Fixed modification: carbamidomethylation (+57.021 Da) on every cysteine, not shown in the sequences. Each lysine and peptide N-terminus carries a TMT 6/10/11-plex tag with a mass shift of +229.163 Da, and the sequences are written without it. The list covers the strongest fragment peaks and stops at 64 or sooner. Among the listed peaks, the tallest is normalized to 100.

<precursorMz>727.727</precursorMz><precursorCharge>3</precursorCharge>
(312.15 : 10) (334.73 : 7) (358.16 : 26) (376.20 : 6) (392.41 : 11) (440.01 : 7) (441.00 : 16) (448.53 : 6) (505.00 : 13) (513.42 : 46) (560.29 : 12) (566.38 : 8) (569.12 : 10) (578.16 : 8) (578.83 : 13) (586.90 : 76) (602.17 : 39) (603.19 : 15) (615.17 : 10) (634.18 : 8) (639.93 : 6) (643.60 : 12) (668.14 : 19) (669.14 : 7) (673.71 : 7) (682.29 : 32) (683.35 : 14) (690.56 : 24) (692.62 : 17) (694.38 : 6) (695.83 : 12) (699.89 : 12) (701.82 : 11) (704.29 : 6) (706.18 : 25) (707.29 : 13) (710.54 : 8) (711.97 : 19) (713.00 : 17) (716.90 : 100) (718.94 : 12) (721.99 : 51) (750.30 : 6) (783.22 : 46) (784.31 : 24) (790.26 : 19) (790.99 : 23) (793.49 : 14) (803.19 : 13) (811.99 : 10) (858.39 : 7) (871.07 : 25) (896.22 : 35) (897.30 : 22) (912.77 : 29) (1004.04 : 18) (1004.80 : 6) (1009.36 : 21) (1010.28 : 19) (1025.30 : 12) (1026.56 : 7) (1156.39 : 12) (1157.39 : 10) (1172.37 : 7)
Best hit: QPGGITNQFLLDNLEHR
Confidence in the match: near certain, 99%
PTMs: only the fixed ones; Chemical formula: C93[13C]4H154N27[15N]O29; Calculated mass: 2180.1541 Da; Explained intensity: 47%; Protein match: GDP-fucose protein O-fucosyltransferase 4 (Fut11, Q8BHC9); Precursor neutral mass: 2180.159 Da; Stretches of unproven order: P2-G4, T6-Q8, N13-L14
Ions assigned:
(312.15 : 10)[y2] (334.73 : 7)[y5++] (358.16 : 26)[b1] (376.20 : 6)[unassigned] (392.41 : 11)[unassigned] (440.01 : 7)[unassigned] (441.00 : 16)[y3] (448.53 : 6)[y7++] (505.00 : 13)[y8++] (513.42 : 46)[b8++] (560.29 : 12)[unassigned] (566.38 : 8)[unassigned] (569.12 : 10)[b4] (578.16 : 8)[unassigned] (578.83 : 13)[y9++] (586.90 : 76)[b9++] (602.17 : 39)[unassigned] (603.19 : 15)[unassigned] (615.17 : 10)[unassigned] (634.18 : 8)[unassigned] (639.93 : 6)[unassigned] (643.60 : 12)[unassigned] (668.14 : 19)[y5] (669.14 : 7)[y5 13C] (673.71 : 7)[unassigned] (682.29 : 32)[b5] (683.35 : 14)[b5 13C] (690.56 : 24)[unassigned] (692.62 : 17)[unassigned] (694.38 : 6)[unassigned] (695.83 : 12)[unassigned] (699.89 : 12)[b11++ or y11++] (701.82 : 11)[unassigned] (704.29 : 6)[unassigned] (706.18 : 25)[unassigned] (707.29 : 13)[unassigned] (710.54 : 8)[unassigned] (711.97 : 19)[unassigned] (713.00 : 17)[unassigned] (716.90 : 100)[unassigned] (718.94 : 12)[unassigned] (721.99 : 51)[unassigned] (750.30 : 6)[y12++] (783.22 : 46)[y6] (784.31 : 24)[y6 13C] (790.26 : 19)[unassigned] (790.99 : 23)[unassigned] (793.49 : 14)[unassigned] (803.19 : 13)[unassigned] (811.99 : 10)[unassigned] (858.39 : 7)[unassigned] (871.07 : 25)[b14++] (896.22 : 35)[y7] (897.30 : 22)[unassigned] (912.77 : 29)[y16++] (1004.04 : 18)[b16++] (1004.80 : 6)[unassigned] (1009.36 : 21)[y8] (1010.28 : 19)[unassigned] (1025.30 : 12)[b8] (1026.56 : 7)[unassigned] (1156.39 : 12)[y9] (1157.39 : 10)[y9 13C] (1172.37 : 7)[b9]

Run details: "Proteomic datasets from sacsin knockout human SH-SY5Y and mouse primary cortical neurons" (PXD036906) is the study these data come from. The specimen is from Mus musculus. For digestion, trypsin was used. Method used for fragmentation: CID. Fragment m/z values are accurate only to about 0.5.